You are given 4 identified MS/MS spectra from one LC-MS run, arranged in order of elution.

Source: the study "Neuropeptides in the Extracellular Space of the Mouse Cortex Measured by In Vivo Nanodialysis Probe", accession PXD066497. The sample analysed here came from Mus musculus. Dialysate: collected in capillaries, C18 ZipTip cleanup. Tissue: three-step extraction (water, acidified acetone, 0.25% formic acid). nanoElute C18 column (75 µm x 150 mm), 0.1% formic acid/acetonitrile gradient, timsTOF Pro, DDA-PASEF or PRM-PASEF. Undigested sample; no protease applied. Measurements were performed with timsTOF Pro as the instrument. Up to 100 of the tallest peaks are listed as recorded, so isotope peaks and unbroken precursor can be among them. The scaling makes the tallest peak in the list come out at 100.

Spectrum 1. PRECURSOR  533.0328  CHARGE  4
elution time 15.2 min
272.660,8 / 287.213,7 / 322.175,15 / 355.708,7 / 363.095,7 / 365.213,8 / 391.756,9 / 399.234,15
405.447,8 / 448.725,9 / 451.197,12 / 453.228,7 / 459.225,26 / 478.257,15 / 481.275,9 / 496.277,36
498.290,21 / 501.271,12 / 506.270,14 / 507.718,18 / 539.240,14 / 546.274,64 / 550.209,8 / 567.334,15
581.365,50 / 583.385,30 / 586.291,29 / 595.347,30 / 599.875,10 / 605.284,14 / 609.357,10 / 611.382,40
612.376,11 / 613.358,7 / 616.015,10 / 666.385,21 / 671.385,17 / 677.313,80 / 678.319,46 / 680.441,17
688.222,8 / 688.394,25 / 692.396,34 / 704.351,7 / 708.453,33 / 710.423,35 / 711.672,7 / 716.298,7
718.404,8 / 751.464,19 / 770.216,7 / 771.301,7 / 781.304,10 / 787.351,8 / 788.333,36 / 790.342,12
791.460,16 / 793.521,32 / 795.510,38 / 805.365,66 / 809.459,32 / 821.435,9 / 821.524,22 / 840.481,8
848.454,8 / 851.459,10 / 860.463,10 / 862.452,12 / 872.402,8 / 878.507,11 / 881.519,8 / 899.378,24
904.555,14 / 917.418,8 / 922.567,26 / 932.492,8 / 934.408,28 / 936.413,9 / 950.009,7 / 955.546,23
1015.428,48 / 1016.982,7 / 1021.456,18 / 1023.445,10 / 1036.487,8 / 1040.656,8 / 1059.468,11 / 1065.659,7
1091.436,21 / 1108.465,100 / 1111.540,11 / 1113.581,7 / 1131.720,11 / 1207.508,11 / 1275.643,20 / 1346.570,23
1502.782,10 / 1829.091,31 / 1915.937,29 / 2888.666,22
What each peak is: 1108.465 [y9], 677.313 [y5], 805.365 [y6], 546.274 [y4], 678.319 [y5 isotope], 611.382 [b5], 788.333 [y6-NH3], 708.453 [b6], 793.521 [a7], 583.385 [a5], 934.408 [y7], 922.567 [b8], 821.524 [b7], 498.290 [PITVS internal], 1091.436 [y9-NH3], 1021.456 [y8], 680.441 [a6], 399.234 [LRE internal], 904.555 [b8-H2O], 787.351 [y6-H2O], 718.404 [b13-NH3^2]
Proposed sequence: IVLREPITVSSEQMSHFR, confident, 99%
Explained intensity: 38%
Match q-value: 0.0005

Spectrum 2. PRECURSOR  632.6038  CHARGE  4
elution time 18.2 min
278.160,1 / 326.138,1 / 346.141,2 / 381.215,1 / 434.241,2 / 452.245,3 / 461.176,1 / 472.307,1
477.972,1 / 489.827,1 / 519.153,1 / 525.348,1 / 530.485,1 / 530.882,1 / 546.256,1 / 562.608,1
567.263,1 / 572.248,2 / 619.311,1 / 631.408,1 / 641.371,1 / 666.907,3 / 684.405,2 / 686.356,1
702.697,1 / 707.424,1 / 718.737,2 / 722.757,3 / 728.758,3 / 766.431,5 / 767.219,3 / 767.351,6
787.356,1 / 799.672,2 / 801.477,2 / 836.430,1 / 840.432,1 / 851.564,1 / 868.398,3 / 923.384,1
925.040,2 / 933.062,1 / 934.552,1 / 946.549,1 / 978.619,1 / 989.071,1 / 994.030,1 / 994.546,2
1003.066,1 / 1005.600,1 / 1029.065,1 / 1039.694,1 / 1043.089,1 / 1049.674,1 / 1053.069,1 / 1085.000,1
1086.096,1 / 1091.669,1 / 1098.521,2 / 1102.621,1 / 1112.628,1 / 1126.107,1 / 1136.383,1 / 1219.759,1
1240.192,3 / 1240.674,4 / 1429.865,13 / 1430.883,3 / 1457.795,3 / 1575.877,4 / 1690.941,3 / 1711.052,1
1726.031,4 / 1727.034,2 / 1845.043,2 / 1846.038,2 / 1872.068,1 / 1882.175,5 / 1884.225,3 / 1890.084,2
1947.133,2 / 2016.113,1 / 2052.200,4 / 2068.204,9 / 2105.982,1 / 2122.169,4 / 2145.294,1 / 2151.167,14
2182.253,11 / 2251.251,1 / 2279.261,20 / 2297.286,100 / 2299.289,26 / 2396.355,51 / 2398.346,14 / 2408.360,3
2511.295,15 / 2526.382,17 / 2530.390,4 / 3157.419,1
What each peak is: 2297.286 [y19], 2396.355 [y20], 2279.261 [y19-H2O], 1429.865 [y12], 2182.253 [y18], 2068.204 [y17], 1882.175 [y16], 766.431 [y19^3], 1726.031 [y15], 452.245 [y4], 434.241 [y4-H2O], 1098.521 [b9], 1727.034 [y15 isotope], 346.141 [b3], 1091.669 [y9], 933.062 [y16-NH3^2], 381.215 [y3], 1219.759 [y10]
Proposed sequence: MVDNWRPAQPLKNRKIKASFK, fairly confident, 90%
Explained intensity: 52%
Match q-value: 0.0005

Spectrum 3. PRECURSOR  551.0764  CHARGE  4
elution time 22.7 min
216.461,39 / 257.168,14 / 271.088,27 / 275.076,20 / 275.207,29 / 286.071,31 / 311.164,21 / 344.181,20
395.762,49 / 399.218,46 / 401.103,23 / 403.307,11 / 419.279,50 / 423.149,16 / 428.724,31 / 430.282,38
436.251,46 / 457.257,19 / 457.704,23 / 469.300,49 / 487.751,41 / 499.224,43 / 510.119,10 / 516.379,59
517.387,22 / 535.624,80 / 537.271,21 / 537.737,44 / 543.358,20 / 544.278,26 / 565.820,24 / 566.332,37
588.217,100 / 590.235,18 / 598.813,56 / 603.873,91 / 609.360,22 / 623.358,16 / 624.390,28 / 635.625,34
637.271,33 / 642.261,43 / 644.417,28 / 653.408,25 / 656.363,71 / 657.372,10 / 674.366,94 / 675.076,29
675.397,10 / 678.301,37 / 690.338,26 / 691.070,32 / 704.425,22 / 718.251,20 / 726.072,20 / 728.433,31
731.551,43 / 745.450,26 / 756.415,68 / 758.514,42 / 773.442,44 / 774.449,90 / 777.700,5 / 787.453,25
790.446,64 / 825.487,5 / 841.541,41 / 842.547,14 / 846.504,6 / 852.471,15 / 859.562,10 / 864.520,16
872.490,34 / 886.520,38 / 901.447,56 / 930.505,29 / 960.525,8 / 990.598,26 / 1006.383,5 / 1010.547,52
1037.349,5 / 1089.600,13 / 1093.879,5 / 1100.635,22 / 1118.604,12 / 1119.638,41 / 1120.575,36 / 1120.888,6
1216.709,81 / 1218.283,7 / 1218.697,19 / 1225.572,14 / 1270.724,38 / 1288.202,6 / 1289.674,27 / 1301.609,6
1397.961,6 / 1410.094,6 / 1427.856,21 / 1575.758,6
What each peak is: 1216.709 [y10], 516.379 [y4], 399.218 [b4], 758.514 [y6], 841.541 [y7-H2O], 1119.638 [y9], 430.282 [y7^2], 886.520 [b8], 275.207 [y2], 990.598 [y8], 787.453 [b7], 517.387 [y4 isotope], 842.547 [y7-H2O isotope], 403.307 [y3], 859.562 [y7]
Proposed sequence: IVADLFKVVPEMTEILKKK, fairly confident, 90%
Explained intensity: 17%
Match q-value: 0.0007

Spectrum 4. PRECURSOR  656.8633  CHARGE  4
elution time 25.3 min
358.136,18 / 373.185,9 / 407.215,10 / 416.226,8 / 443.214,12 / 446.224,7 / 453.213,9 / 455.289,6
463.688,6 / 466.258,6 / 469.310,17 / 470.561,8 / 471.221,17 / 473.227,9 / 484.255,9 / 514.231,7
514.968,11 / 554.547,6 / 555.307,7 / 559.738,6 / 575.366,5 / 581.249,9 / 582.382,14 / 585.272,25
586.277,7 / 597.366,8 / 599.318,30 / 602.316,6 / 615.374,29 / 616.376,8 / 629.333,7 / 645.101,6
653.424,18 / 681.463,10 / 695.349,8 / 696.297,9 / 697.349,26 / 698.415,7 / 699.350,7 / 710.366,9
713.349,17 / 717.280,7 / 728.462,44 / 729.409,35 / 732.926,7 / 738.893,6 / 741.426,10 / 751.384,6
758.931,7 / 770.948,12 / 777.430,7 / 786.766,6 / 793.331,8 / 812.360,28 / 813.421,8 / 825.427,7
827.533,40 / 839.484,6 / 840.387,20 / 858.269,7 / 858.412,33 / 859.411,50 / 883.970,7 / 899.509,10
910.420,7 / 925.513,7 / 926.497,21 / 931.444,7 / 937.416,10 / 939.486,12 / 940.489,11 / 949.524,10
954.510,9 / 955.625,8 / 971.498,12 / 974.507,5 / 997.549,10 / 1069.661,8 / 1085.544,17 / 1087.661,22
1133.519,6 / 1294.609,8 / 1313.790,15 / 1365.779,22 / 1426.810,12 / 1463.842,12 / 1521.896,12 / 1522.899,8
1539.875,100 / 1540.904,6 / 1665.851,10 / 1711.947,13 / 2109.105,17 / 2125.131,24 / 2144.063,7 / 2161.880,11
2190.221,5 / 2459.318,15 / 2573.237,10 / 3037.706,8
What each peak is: 1539.875 [y15], 728.462 [y8], 827.533 [y9], 858.412 [b7], 615.374 [y7], 1085.544 [b9], 471.221 [PMEI internal], 1313.790 [y13], 971.498 [b8], 1521.896 [y15-H2O], 484.255 [b4-NH3], 373.185 [b3], 1294.609 [b11-NH3], 616.376 [y7 isotope], 1069.661 [y11], 955.625 [y10], 1522.899 [y15-H2O isotope]
Proposed sequence: MQLKPMEINPEMLNKVLAKLGVAG, fairly confident, 90%
Explained intensity: 28%
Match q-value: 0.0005